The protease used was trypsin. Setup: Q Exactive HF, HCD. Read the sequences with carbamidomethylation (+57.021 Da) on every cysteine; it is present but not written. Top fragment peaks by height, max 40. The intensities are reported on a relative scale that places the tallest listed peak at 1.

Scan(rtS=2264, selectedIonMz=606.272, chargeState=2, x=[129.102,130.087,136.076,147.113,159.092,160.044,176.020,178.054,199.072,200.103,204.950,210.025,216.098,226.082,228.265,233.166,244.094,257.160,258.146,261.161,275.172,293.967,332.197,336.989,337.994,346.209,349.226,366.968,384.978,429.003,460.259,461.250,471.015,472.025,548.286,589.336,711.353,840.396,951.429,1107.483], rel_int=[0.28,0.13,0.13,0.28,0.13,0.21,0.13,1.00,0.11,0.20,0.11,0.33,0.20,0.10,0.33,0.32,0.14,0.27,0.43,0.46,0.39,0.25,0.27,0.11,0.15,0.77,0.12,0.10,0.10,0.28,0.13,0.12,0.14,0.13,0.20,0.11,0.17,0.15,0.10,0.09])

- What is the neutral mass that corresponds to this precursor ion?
  Mass (neutral) 1210.529 Da, computed as (m/z − 1.00728) × 2.

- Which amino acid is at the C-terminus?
  Lysine (K)

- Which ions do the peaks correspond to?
  147.11 [y(1) +K], 275.17 [y(2) +Q], 461.25 [y(3) +W], 548.29 [y(4) +S], 711.35 [y(5) +Y], 840.40 [y(6) +E], 244.09 [b(2) +NE], 129.10 [y(1)-H2O], 130.09 [y(1)-NH3], 257.16 [y(2)-H2O], 258.15 [y(2)-NH3], 951.43 [y(7)-NH3], 226.08 [b(2)-H2O], 216.10 [a(2)], 136.08 [imm Y], 159.09 [imm W]

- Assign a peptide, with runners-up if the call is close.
  1. NEQEYSWQK [high, 99%]

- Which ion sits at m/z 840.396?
  m/z 840.396 corresponds to y(6), i.e. the last 6 residues (EYSWQK), charge 1+.

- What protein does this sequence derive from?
  LOW QUALITY PROTEIN: neprilysin-2-like (LOC112462453, A0A6J1QTS2, Temnothorax curvispinosus), residues 171 to 179; the same sequence is also encoded elsewhere (other genes: 7).

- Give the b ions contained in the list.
  b2.

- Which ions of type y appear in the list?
  y1, y2, y3, y4, y5 and y6.